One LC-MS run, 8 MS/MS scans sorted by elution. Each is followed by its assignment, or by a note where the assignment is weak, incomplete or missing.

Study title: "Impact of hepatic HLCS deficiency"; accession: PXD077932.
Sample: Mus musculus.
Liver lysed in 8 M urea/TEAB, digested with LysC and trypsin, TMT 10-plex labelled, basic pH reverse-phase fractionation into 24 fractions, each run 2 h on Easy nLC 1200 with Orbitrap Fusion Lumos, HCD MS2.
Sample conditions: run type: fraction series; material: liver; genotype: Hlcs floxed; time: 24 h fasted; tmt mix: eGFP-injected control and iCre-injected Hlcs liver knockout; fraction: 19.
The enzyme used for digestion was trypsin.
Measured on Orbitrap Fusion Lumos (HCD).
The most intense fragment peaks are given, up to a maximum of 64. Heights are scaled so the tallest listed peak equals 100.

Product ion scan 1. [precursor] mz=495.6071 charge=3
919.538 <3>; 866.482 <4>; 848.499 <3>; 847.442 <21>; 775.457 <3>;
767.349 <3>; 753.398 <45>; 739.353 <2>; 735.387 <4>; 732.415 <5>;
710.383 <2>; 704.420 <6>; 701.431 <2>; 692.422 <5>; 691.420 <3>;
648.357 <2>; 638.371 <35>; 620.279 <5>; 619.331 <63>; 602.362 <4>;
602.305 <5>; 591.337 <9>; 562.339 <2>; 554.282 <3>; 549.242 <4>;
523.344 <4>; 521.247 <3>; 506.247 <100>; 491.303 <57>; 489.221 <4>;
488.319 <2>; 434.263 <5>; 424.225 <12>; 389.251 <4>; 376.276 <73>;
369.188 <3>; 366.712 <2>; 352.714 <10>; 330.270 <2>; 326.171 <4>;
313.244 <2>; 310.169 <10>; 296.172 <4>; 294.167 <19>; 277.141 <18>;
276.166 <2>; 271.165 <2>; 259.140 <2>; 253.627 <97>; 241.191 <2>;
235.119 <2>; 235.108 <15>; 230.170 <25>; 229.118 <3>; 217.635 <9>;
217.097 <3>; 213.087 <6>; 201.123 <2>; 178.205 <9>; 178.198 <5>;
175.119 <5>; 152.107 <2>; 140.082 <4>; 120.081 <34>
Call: HRPDLIDFDK[TMT6plex] (firm)
Monoisotopic mass: 1483.7986 Da; Residues the ladder does not order: H1-R2, P3-D4
Peak annotations: 120.081 = imm(F), 201.123 = internal DL-CO, 213.087 = internal PD, 229.118 = internal DL, 230.170 = intact tag, 253.627 = b4++, 277.141 = b2-NH3, 294.167 = b2, 310.169 = b5++, 326.171 = internal PDL, 366.712 = b6++, 369.188 = internal RPD, 376.276 = y1, 424.225 = b7++, 489.221 = b4-NH3, 491.303 = y2, 506.247 = b4, 554.282 = internal PDLID, 591.337 = a5, 602.305 = b5-NH3, 619.331 = b5, 638.371 = y3, 704.420 = a6, 732.415 = b6, 735.387 = y4-H2O, 753.398 = y4, 847.442 = b7, 866.482 = y5

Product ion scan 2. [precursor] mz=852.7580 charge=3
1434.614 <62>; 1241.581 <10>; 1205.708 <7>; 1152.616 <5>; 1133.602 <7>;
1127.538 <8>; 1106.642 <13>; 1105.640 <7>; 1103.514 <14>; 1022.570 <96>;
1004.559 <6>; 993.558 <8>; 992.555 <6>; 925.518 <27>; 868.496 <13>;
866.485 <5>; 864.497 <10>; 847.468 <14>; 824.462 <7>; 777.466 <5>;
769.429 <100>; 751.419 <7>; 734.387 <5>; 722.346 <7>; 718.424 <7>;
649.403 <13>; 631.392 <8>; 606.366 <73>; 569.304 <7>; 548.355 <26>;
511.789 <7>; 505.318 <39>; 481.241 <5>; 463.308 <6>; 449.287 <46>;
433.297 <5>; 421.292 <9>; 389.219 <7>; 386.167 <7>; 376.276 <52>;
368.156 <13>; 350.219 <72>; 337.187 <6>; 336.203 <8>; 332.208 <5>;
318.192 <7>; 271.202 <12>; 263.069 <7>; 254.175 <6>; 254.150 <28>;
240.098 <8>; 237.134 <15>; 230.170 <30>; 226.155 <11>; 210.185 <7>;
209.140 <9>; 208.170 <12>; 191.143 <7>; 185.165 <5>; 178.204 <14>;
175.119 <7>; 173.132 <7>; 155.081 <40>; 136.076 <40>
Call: [TMT6plex]-HVVTSEMDNYEPGVYTEK[TMT6plex] (good)
Monoisotopic mass: 2555.2619 Da; Residues the ladder does not order: H1-E11
Peak annotations: 136.076 = imm(Y), 155.081 = internal PG, 230.170 = intact tag, 254.150 = internal PGV, 376.276 = y1, 505.318 = y2, 511.789 = y7++, 606.366 = y3, 751.419 = y4-H2O, 769.429 = y4, 868.496 = y5, 925.518 = y6, 1004.559 = y7-H2O, 1022.570 = y7, 1133.602 = y8-H2O

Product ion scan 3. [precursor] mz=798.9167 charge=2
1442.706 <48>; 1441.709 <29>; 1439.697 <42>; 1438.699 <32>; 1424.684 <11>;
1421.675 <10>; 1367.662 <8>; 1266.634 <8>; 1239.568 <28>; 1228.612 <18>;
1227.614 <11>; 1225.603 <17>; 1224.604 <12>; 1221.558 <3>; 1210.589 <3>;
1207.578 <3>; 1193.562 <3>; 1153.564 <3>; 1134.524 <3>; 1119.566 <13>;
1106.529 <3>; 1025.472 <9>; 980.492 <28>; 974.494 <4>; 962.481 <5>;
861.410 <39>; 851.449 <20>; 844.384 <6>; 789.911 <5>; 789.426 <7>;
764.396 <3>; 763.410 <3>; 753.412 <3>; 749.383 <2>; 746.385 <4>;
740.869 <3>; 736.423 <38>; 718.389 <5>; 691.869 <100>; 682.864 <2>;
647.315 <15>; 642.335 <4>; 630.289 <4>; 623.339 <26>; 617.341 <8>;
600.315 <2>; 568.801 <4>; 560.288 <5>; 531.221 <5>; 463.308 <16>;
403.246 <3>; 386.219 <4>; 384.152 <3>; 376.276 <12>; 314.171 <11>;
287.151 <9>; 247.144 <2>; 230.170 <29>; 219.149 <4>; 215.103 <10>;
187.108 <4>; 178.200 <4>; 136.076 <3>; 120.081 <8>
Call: VDVFREDLC[Carbamidomethyl]SK[TMT6plex] (firm)
Monoisotopic mass: 1595.8180 Da; Residues the ladder does not order: none
Peak annotations: 120.081 = imm(F), 187.108 = a2, 215.103 = b2, 219.149 = internal VF-CO, 230.170 = intact tag, 247.144 = internal VF, 314.171 = b3, 376.276 = y1, 403.246 = internal VFR, 463.308 = y2, 560.288 = y7-NH3++, 568.801 = y7++, 600.315 = b5-NH3, 617.341 = b5, 623.339 = y3, 642.335 = y8++, 682.864 = y9-H2O++, 691.869 = y9++, 718.389 = a6, 736.423 = y4, 740.869 = y10-NH3++, 746.385 = b6, 749.383 = y10++, 789.911 = parent-H2O++, 844.384 = b7-NH3, 851.449 = y5, 861.410 = b7, 962.481 = y6-H2O, 974.494 = b8, 980.492 = y6, 1106.529 = a9, 1119.566 = y7-NH3, 1134.524 = b9, 1193.562 = a10, 1221.558 = b10, 1266.634 = y8-NH3

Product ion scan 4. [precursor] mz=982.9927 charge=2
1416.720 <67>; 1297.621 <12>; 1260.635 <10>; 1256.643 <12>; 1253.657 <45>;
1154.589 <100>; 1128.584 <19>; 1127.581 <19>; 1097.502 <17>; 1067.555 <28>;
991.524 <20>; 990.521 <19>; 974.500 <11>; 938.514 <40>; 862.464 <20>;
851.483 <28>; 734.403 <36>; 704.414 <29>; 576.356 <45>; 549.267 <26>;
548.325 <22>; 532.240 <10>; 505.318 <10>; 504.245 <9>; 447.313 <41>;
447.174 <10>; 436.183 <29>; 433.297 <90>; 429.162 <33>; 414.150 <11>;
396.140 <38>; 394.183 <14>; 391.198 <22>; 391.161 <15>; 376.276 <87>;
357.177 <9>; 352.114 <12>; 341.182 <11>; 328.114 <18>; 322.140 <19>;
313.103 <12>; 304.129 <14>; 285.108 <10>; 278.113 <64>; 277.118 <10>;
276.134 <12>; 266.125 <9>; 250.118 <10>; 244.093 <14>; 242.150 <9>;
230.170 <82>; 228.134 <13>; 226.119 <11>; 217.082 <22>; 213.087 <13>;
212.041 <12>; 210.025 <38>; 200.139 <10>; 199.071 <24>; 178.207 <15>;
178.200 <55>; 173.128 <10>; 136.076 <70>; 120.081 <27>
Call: SAYNIYVSESFQEAK[TMT6plex] (firm)
Monoisotopic mass: 1963.9730 Da; Residues the ladder does not order: S1-Y3
Peak annotations: 120.081 = imm(F), 136.076 = imm(Y), 199.071 = internal SE-H2O, 200.139 = internal NI-CO, 217.082 = internal SE, 228.134 = internal NI, 230.170 = intact tag, 250.118 = internal YN-CO, 276.134 = internal FQ, 278.113 = internal YN, 304.129 = b3-H2O, 322.140 = b3, 376.276 = y1, 391.198 = internal YNI, 436.183 = b4, 447.313 = y2, 532.240 = b5-NH3, 549.267 = b5, 576.356 = y3, 704.414 = y4, 851.483 = y5, 938.514 = y6, 1067.555 = y7, 1154.589 = y8, 1253.657 = y9, 1416.720 = y10

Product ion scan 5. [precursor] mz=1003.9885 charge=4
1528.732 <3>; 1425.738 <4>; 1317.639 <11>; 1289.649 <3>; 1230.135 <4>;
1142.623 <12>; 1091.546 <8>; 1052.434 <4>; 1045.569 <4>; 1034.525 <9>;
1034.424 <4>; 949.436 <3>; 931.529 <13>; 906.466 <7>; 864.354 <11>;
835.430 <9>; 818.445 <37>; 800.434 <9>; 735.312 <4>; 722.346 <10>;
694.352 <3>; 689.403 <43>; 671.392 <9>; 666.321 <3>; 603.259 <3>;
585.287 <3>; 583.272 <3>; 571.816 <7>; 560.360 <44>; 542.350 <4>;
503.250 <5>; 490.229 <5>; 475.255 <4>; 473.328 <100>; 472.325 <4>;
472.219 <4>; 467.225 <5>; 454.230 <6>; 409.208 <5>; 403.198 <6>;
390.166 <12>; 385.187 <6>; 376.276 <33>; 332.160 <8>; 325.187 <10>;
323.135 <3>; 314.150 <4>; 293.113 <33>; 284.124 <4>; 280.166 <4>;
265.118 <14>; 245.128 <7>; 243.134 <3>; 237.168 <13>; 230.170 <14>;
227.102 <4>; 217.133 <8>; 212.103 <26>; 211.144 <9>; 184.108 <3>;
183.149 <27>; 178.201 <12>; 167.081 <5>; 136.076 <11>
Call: YEPIPFSASMNESTPTGITDHIAQGPEPNLEESPK[TMT6plex] (good)
Monoisotopic mass: 4011.9251 Da; Residues the ladder does not order: Y1-E2, P5-T14, P15-Q24, G25-E27
Peak annotations: 136.076 = imm(Y), 183.149 = internal PI-CO, 184.108 = internal PN-CO, 211.144 = internal PI, 212.103 = internal PN, 217.133 = internal PF-CO, 227.102 = internal EP, 230.170 = intact tag, 237.168 = y2++, 243.134 = internal LE, 245.128 = internal PF, 265.118 = a2, 284.124 = internal GPE, 293.113 = b2, 314.150 = internal PFS-H2O, 325.187 = internal PNL, 332.160 = internal PFS, 376.276 = y1, 390.166 = b3, 403.198 = internal PFSA, 454.230 = internal EPNL, 467.225 = internal ITDH, 473.328 = y2, 475.255 = a4, 490.229 = internal PFSAS, 503.250 = b4, 542.350 = y3-H2O, 560.360 = y3, 571.816 = y8++, 583.272 = internal PNLEE, 585.287 = internal PTGITD, 671.392 = y4-H2O, 689.403 = y4, 800.434 = y5-H2O, 818.445 = y5, 931.529 = y6, 1045.569 = y7, 1142.623 = y8, 1230.135 = y21++, 1425.738 = y11

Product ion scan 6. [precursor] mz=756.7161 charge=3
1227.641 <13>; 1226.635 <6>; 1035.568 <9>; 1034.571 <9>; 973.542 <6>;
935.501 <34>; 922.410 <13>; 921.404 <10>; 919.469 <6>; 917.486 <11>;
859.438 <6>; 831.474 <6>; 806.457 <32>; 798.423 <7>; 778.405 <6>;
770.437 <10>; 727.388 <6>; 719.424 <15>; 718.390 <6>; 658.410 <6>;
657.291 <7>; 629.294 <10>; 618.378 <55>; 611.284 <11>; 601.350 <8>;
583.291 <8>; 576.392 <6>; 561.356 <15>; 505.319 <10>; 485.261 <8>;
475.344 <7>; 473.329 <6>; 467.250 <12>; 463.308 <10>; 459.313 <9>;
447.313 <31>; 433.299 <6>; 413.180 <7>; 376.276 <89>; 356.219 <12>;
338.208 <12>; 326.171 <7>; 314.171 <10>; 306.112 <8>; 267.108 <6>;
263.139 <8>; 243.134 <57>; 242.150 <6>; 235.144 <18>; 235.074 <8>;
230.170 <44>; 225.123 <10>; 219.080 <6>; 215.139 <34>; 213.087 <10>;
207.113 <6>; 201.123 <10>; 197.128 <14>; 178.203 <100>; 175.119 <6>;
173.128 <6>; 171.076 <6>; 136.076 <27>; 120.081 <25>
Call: ELLELEAM[Oxidation]SMAVESTGNAK[TMT6plex] (tentative) or ELLELEAMSM[Oxidation]AVESTGNAK[TMT6plex] (tentative)
These differ only in where the modification sits.
Peak annotations (top candidate): 215.139 = a2, 219.080 = internal AM[Oxidation], 225.123 = b2-H2O, 230.170 = intact tag, 235.074 = internal M[Oxidation]S, 243.134 = b2, 306.112 = internal AM[Oxidation]S, 314.171 = internal LEA, 338.208 = b3-H2O, 356.219 = b3, 376.276 = y1, 447.313 = y2, 467.250 = b4-H2O, 485.261 = b4, 561.356 = y3, 601.350 = y4-NH3, 618.378 = y4, 719.424 = y5, 727.388 = b6, 798.423 = b7, 806.457 = y6, 917.486 = y7-H2O, 935.501 = y7, 1034.571 = y8, 1035.568 = y8 isotope

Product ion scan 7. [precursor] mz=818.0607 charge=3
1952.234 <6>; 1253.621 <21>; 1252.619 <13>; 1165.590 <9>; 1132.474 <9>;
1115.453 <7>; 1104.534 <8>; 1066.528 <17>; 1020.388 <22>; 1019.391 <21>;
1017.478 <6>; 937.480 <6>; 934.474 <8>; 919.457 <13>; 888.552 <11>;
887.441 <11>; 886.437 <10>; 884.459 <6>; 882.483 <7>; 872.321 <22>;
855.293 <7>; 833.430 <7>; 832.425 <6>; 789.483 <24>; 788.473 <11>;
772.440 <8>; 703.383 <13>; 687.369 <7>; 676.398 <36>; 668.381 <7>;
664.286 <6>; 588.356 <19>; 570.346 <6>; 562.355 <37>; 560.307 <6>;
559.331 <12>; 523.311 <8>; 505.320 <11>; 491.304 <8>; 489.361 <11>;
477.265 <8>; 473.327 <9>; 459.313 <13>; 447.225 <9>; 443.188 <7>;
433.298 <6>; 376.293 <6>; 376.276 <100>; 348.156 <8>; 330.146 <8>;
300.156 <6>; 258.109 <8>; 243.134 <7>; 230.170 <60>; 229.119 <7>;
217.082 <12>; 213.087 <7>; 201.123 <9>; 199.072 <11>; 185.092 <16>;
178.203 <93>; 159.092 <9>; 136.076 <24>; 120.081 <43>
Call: DPQNC[Carbamidomethyl]QEFLESSEVINWK[TMT6plex] (firm)
Monoisotopic mass: 2451.1579 Da; Residues the ladder does not order: D1-P2, Q3-E7, E10-E13
Peak annotations: 120.081 = imm(F), 159.092 = imm(W), 185.092 = a2, 213.087 = b2, 230.170 = intact tag, 376.276 = y1, 562.355 = y2, 676.398 = y3, 789.483 = y4, 855.293 = b7-NH3, 872.321 = b7, 888.552 = y5, 1019.391 = b8, 1020.388 = b8 isotope, 1115.453 = b9-NH3, 1132.474 = b9

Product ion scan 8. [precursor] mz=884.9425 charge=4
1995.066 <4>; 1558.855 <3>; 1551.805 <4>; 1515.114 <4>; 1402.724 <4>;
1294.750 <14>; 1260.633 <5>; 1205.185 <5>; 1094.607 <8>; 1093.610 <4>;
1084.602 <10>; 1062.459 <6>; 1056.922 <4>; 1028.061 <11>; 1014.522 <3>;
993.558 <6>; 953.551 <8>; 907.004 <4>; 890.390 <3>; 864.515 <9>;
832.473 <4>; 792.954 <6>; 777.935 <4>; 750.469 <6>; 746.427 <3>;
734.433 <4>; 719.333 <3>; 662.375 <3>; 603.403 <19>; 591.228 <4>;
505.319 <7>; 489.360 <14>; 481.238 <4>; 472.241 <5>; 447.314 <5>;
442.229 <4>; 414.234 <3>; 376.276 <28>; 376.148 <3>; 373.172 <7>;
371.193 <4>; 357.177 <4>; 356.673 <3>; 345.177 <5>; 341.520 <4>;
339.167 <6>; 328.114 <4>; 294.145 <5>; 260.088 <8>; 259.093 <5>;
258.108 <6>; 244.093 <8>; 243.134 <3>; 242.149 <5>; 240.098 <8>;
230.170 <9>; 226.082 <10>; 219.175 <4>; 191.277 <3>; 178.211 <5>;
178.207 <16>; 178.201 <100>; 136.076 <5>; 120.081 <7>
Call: SDGLVTDSSAELQALEQQLEEAQTENFNIK[TMT6plex] (good)
Monoisotopic mass: 3535.7369 Da; Residues the ladder does not order: S1-G3, T6-E11, L12-Q23
Peak annotations: 120.081 = imm(F), 230.170 = intact tag, 260.088 = b3, 345.177 = a4, 371.193 = internal ELQ, 373.172 = b4, 376.276 = y1, 442.229 = internal AELQ, 472.241 = b5, 489.360 = y2, 603.403 = y3, 750.469 = y4, 864.515 = y5, 993.558 = y6, 1062.459 = b11, 1094.607 = y7